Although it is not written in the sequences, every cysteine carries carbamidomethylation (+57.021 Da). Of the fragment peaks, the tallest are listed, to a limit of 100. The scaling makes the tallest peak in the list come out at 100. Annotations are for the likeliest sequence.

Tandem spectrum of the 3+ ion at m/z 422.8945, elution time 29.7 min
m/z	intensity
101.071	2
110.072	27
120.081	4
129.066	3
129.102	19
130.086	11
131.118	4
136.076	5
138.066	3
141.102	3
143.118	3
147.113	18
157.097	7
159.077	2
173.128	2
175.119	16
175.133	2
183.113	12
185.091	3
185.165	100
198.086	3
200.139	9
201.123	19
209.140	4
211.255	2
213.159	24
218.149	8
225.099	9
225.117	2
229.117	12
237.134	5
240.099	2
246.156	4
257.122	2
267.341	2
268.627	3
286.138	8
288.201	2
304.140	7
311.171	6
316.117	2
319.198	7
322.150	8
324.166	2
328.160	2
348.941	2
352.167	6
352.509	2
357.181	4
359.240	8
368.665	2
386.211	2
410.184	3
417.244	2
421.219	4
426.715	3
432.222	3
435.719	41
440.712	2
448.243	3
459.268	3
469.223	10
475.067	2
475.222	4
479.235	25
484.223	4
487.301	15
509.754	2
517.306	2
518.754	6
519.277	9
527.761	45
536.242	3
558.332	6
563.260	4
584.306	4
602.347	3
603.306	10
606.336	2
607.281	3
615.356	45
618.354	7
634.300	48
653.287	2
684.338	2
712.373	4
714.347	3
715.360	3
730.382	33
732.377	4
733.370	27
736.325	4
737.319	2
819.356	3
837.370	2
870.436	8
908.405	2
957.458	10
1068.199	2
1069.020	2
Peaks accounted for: 147.11 = y1, 218.15 = y2, 319.20 = y3, 448.24 = y4, 519.28 = y5, 634.30 = y6, 733.37 = y7, 870.44 = y8, 435.72 = y8^2, 957.46 = y9, 479.24 = y9^2, 527.76 = y10^2, 584.31 = y11^2, 213.16 = b2, 129.10 = y1-18, 130.09 = y1-17, 200.14 = y2-18, 201.12 = y2-17, 715.36 = y7-18, 426.72 = y8-18^2, 518.75 = y10-18^2, 615.36 = b6-18, 730.38 = b7-18, 185.17 = a2, 157.10 = internal PS-28, 185.09 = internal PS, 209.14 = internal HV-28, 225.10 = internal SH, 237.13 = internal HV, 286.14 = internal VDA, 304.14 = internal PSH-18, 322.15 = internal PSH, 324.17 = internal SHV, 421.22 = internal PSHV, 536.24 = internal PSHVD, 607.28 = internal PSHVDA, 110.07 = imm(H)
Interpretation: VLPSHVDAETAK
Estimated confidence: secure
Other possibilities: nothing close
Chemical formula: C55H91N15O19; Monoisotopic mass: 1265.6616 Da; Error: +0.1 ppm; Protein match: Nitrate reductase (AXG93_3217s1190, A0A176VXJ2); Location: 500-511; Observed mass: 1265.662 Da; Order taken from the database: none

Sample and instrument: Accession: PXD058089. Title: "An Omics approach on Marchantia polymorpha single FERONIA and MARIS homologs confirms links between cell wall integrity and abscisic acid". The sample analysed here came from Marchantia polymorpha. The sample was digested using trypsin. Acquisition details: instrument Q Exactive Plus, fragmentation HCD.